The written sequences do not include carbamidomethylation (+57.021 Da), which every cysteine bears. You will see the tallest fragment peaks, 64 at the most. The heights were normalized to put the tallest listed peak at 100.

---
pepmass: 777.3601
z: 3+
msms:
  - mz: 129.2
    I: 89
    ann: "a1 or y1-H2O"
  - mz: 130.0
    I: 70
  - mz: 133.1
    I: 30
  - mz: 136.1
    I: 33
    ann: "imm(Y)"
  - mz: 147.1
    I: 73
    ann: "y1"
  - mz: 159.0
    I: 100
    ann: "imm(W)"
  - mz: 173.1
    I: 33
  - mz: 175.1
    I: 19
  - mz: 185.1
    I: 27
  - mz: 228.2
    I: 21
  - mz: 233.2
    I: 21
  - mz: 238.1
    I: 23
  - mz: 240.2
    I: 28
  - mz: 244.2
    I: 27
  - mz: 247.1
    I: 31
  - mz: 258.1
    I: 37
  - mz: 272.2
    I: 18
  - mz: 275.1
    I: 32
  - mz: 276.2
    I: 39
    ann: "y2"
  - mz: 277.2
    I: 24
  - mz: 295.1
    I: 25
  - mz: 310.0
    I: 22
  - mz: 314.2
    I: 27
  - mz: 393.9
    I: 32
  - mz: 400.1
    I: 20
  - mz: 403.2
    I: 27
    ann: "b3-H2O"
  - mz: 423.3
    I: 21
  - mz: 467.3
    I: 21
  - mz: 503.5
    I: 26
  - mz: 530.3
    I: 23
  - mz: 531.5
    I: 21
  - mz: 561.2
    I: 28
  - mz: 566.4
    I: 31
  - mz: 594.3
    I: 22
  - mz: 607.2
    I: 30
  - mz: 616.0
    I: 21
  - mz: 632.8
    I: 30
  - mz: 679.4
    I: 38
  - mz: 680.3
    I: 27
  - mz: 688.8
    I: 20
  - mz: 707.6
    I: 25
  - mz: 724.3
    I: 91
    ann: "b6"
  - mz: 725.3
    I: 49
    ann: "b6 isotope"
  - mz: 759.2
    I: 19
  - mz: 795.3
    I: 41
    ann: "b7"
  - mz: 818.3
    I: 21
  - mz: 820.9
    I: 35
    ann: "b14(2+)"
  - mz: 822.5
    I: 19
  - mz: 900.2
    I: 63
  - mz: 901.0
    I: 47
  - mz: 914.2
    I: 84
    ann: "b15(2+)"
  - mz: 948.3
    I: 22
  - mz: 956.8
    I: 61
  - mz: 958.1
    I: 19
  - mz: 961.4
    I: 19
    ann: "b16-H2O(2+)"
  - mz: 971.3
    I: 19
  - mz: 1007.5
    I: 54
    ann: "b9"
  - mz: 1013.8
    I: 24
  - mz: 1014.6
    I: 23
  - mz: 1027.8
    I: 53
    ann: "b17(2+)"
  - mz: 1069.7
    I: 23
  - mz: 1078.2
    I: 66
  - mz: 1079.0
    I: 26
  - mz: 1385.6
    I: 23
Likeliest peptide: RYTMGDAPDFDRSQWLNEK selected as M+1
Match probability: 80%
Other candidates: RYTMGDAPDFDRSQWLN(deam)EK (prob. 5%)
Observed mass: 2329.058 Da (M+1 peak)

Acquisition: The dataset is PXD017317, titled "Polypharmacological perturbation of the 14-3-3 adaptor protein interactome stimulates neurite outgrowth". Organism(s): Rattus norvegicus. Sample details: material: cortical neuron lysate; time: 7 days in vitro; extract: GST-14-3-3 epsilon pull-down. Enzymatic digestion was performed using trypsin. Acquisition was done on Orbitrap Fusion. Fragment tolerance: 0.5 m/z.